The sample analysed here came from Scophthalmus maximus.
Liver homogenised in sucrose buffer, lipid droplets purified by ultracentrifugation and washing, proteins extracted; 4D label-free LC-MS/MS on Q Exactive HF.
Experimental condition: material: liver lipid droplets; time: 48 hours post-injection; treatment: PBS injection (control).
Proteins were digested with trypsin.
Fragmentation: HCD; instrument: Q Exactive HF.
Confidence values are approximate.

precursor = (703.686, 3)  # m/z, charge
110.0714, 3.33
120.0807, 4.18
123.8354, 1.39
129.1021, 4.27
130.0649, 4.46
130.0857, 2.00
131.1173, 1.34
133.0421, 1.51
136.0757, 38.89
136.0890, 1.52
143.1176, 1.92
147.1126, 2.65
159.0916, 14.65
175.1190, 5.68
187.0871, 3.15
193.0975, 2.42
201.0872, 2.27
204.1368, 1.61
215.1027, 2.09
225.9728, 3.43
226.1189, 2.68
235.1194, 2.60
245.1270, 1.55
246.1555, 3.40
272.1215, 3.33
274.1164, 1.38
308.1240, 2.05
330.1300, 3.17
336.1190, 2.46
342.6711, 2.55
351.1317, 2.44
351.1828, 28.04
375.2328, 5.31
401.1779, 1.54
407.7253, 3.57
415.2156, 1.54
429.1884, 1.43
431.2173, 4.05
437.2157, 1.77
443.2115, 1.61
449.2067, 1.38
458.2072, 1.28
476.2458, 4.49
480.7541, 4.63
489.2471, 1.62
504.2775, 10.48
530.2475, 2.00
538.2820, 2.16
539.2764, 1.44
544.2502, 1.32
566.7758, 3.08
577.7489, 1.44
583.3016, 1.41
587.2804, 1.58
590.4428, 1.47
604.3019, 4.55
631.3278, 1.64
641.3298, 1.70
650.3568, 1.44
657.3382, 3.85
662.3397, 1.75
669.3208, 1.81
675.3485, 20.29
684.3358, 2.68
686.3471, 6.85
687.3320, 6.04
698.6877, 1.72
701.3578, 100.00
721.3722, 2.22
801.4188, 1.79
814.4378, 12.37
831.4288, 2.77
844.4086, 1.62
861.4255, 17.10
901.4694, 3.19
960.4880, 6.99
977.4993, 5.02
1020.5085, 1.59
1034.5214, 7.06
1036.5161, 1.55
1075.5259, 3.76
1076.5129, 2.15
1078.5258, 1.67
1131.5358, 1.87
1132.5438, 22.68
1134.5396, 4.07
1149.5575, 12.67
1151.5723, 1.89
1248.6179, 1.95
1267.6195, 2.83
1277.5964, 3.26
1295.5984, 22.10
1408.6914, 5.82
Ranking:
* HPPETIWVDGYIPQTEAR, probability 0.99
PTMs: none | Calculated monoisotopic mass: 2108.0327 Da | Explained intensity: 75% | Bonds covered: 12 of 17 | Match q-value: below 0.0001
Annotated peaks:
y6	701.3578
Imm-Y	136.0757
y6++	351.1828
b10	1132.5438
b11	1295.5984
b6	675.3485
b7	861.4255
Imm-W	159.0916
y10	1149.5575
y7	814.4378
y9	1034.5214
b8	960.4880
b12	1408.6914
y1	175.1190
y8	977.4993
b8++	480.7541
y5	604.3019
y4	476.2458
b7++	431.2173
b6-H2O	657.3382
b9	1075.5259
y7++	407.7253
y2	246.1555
Imm-H	110.0714
b11-H2O	1277.5964
b10++	566.7758
a11	1267.6195
y6-NH3	684.3358
internal PQ	226.1189
b2	235.1194
y6-NH3++	342.6711
internal DGY	336.1190
internal EA	201.0872
internal VD	215.1027
y11	1248.6179
y10-H2O	1131.5358
y8++	489.2471
b4-H2O	443.2115
y5-NH3	587.2804
internal DGYI	449.2067
b5-H2O	544.2502
internal WVDG	458.2072